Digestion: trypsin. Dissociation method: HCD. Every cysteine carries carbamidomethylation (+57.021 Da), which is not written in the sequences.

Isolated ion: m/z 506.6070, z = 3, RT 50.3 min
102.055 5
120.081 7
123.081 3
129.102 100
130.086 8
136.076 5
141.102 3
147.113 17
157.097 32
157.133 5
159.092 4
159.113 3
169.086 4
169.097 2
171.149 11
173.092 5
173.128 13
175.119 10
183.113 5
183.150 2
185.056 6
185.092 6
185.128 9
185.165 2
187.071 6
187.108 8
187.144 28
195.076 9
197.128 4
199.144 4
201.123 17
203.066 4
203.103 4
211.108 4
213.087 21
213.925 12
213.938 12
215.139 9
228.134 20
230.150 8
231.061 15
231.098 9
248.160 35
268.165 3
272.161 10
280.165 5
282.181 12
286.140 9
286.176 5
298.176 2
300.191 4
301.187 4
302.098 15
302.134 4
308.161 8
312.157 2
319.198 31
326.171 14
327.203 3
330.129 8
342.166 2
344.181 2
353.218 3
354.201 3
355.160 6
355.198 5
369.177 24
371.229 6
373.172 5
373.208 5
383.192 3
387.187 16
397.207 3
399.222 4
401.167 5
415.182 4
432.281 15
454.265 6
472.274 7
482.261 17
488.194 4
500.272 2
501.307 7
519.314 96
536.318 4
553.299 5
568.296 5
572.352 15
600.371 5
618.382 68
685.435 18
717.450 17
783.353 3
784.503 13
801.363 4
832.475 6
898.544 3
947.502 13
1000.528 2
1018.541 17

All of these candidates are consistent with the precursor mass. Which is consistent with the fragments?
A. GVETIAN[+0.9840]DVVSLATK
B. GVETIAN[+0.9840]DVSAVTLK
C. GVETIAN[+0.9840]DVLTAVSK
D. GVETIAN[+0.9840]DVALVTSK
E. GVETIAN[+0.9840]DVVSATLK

GVETIAN[+0.9840]DVVSLATK, listed as A.

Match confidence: 0.99
Fragment ions: 147.11 y1 | 248.16 y2 | 319.20 y3 | 432.28 y4 | 519.31 y5 | 618.38 y6 | 717.45 y7 | 832.48 y8 | 947.50 y9 | 1018.54 y10 | 157.10 b2 | 286.14 b3 | 387.19 b4 | 500.27 b5 | 801.36 b8 | 130.09 y1-NH3 | 230.15 y2-H2O | 301.19 y3-H2O | 501.31 y5-H2O | 600.37 y6-H2O | 1000.53 y10-H2O | 369.18 b4-H2O | 482.26 b5-H2O | 553.30 b6-H2O | 783.35 b8-H2O | 129.10 a2 | 472.27 a5 | 157.13 internal IA-CO | 159.11 internal VS-CO | 169.10 internal VS-H2O | 171.15 internal VV-CO | 173.09 internal AT | 173.13 internal SL-CO | 183.11 internal SL-H2O | 185.13 internal IA | 187.07 internal AN[+0.9840] | 187.11 internal VS | 187.14 internal TI-CO | 197.13 internal TI-H2O | 199.14 internal VV | 201.12 internal SL | 203.07 internal N[+0.9840]D-CO | 203.10 internal ET-CO | 213.09 internal ET-H2O | 215.14 internal TI | 231.06 internal N[+0.9840]D | 231.10 internal ET | 268.17 internal TIA-H2O | 272.16 internal SLA | 282.18 internal VSL-H2O | 286.18 internal TIA | 300.19 internal VSL | 302.10 internal AN[+0.9840]D | 326.17 internal ETI-H2O | 330.13 internal N[+0.9840]DV | 344.18 internal ETI | 371.23 internal VSLA | 373.21 internal SLAT | 401.17 internal AN[+0.9840]DV | 415.18 internal IAN[+0.9840]D | 102.06 imm. E